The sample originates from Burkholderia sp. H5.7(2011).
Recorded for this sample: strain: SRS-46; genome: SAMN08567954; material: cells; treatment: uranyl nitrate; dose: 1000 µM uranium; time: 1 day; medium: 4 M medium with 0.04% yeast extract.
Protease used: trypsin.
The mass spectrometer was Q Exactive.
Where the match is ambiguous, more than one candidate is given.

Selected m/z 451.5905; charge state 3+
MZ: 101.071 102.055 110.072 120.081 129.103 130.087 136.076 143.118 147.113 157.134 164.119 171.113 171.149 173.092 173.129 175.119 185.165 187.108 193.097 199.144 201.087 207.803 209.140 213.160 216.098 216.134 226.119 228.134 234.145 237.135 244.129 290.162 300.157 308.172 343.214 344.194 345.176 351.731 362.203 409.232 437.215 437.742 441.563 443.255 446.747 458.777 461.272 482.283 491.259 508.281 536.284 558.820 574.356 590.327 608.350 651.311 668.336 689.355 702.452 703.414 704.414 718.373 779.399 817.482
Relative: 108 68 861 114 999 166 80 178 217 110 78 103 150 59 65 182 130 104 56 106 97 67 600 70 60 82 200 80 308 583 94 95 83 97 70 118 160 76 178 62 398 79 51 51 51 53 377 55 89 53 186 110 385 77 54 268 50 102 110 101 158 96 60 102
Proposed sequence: HVAEVDKLVQSK
Conf.: firm, 99%
PTMs: none; Elemental formula: C59H101N17O19; Calculated monoisotopic mass: 1351.7460 Da; Precursor mass error: +2.7 ppm; Share of listed intensity explained: 78%; Cleavages seen: 11 of 11; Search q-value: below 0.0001; Measured neutral mass: 1351.750 Da; Order taken from the database: none
Matched peaks: 147.113 y1 | 234.145 y2 | 362.203 y3 | 461.272 y4 | 574.356 y5 | 702.452 y6 | 351.731 y6++ | 817.482 y7 | 458.777 y8++ | 558.820 y10++ | 608.350 y11++ | 237.135 b2 | 308.172 b3 | 437.215 b4 | 536.284 b5 | 651.311 b6 | 779.399 b7 | 446.747 b8++ | 129.103 y1-H2O | 130.087 y1-NH3 | 216.134 y2-H2O | 344.194 y3-H2O | 345.176 y3-NH3 | 173.092 y3-NH3++ | 343.214 y6-NH3++ | 290.162 b3-H2O | 437.742 b8-H2O++ | 209.140 a2 | 143.118 internal VA-CO | 171.113 internal VA | 185.165 internal LV-CO | 201.087 internal AE | 213.160 internal LV | 216.098 internal QS | 228.134 internal VQ | 244.129 internal DK | 300.157 internal VAE | 101.071 Imm-Q | 102.055 Imm-E | 110.072 Imm-H